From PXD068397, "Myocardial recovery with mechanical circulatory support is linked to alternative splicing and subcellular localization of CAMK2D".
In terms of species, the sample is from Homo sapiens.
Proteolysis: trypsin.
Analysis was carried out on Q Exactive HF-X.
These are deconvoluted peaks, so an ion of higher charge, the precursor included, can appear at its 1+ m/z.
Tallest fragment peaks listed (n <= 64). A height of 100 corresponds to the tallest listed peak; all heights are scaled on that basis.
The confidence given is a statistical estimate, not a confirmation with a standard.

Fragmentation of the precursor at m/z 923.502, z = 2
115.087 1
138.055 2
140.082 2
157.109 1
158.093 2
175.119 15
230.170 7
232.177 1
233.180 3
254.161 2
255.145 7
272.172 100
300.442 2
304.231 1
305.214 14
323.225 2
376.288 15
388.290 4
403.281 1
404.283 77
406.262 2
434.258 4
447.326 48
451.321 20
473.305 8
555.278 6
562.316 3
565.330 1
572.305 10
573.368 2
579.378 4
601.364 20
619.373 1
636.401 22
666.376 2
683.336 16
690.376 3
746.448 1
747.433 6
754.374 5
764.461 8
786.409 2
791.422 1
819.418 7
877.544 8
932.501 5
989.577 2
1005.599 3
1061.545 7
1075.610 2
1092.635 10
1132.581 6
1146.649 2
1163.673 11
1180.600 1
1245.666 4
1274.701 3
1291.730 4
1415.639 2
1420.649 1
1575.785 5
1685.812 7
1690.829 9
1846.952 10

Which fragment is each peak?
451.32 [y1] | 579.38 [y2] | 636.40 [y3] | 764.46 [y4] | 877.54 [y5] | 1005.60 [y6] | 1092.64 [y7] | 1163.67 [y8] | 1291.73 [y9] | 404.28 [b1] | 555.28 [b2] | 683.34 [b3] | 754.37 [b4] | 619.37 [y3-NH3] | 746.45 [y4-H2O] | 747.43 [y4-NH3] | 1075.61 [y7-NH3] | 1146.65 [y8-NH3] | 1274.70 [y9-NH3] | 376.29 [a1] | 305.21 [cleaved tag]

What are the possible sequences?
(tmtpro)-VC(triox)QASQLQGQK(tmtpro) [good, 90%]

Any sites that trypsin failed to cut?
Zero.

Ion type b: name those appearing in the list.
b1, b2, b3 and b4.

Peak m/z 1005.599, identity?
The ion y6 accounts for m/z 1005.599: the last 6 residues (QLQGQK), charge 1+.

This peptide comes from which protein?
A-kinase anchor protein 1, mitochondrial (AKAP1, Q92667), residues 375 to 385.